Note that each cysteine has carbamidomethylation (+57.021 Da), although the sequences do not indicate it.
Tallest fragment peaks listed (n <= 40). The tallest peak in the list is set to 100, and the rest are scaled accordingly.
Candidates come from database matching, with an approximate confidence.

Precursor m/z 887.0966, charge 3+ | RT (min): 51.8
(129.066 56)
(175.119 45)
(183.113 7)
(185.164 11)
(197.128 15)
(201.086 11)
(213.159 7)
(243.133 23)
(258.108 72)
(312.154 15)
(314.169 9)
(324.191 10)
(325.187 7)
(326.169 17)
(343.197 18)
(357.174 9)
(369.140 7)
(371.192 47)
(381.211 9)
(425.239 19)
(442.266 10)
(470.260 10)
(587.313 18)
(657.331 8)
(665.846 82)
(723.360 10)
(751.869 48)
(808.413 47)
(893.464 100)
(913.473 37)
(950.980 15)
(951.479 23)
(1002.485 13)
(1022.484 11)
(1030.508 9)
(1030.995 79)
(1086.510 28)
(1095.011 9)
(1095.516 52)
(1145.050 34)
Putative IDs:
1. AELVEGCDGILGDNFRPTQPLSDR: probable
2. AELVGECDGILGDNFRPTQPLSDR: outside chance
Two adjacent residues could be the other way round.
Mods: only the fixed ones | Chemical formula: C112H179N33O40S | Precursor mass error: -1.1 ppm | Bonds covered: 12 of 23 | Source protein: Carbonic anhydrase-related protein (CA8, P35219) | Species: Homo sapiens | Neutral mass: 2658.268 Da
Peak annotations, assuming the first: 175.119 y1; 587.313 y5; 913.473 y8; 665.846 y11++; 723.360 y12++; 751.869 y13++; 808.413 y14++; 893.464 y16++; 950.980 y17++; 1030.995 y18++; 201.086 b2; 314.169 b3; 657.331 y11-NH3++; 1022.484 y18-NH3++; 185.164 int(LV-CO); 213.159 int(LV); 243.133 int(EL); 951.479 y17++ isotope

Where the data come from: Sampled organism(s): Homo sapiens. Precursor fragmentation: HCD.